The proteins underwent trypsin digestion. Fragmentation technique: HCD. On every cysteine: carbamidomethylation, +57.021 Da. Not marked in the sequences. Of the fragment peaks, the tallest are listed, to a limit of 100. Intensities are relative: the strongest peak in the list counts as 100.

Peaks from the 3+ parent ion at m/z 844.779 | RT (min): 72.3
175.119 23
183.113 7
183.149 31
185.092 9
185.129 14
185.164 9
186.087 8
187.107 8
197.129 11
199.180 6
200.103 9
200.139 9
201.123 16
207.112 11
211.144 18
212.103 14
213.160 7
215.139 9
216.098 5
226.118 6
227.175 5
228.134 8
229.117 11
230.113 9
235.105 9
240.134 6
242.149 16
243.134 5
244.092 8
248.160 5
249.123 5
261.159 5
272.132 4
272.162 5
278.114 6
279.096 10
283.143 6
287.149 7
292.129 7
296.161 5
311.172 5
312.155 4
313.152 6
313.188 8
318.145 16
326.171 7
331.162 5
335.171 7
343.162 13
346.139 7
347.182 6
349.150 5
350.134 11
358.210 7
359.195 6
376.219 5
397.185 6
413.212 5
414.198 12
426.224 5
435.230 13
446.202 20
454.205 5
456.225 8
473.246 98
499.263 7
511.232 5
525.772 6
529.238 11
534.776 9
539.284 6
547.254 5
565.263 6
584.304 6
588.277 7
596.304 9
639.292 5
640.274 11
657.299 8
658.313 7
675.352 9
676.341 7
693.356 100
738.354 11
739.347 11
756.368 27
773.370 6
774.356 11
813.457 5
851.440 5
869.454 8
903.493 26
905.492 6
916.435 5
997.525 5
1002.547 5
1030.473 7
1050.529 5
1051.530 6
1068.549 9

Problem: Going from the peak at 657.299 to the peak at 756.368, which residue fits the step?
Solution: The distance between the peaks is 99.069, which fits the residue mass of valine (V), 99.068.

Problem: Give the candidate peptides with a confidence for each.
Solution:
1. QWVGGEVIQALAYDVPIPGYQTK | very strong, 99%

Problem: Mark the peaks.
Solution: 248.160 -> y2, 376.219 -> y3, 539.284 -> y4, 596.304 -> y5, 693.356 -> y6, 347.182 -> y6^2+, 903.493 -> y8, 676.341 -> y12^2+, 657.299 -> b6, 756.368 -> b7, 869.454 -> b8, 1068.549 -> b10, 358.210 -> y3-H2O, 359.195 -> y3-NH3, 675.352 -> y6-H2O, 397.185 -> b3-NH3, 454.205 -> b4-NH3, 511.232 -> b5-NH3, 639.292 -> b6-H2O, 640.274 -> b6-NH3, 738.354 -> b7-H2O, 739.347 -> b7-NH3, 851.440 -> b8-H2O, 1050.529 -> b10-H2O, 1051.530 -> b10-NH3, 287.149 -> a2, 244.092 -> int(GGE), 312.155 -> int(DVP), 313.188 -> int(IQA), 318.145 -> int(PGY), 343.162 -> int(VGGE), 349.150 -> int(GYQ), 350.134 -> int(AYD), 446.202 -> int(PGYQ), 547.254 -> int(PGYQT)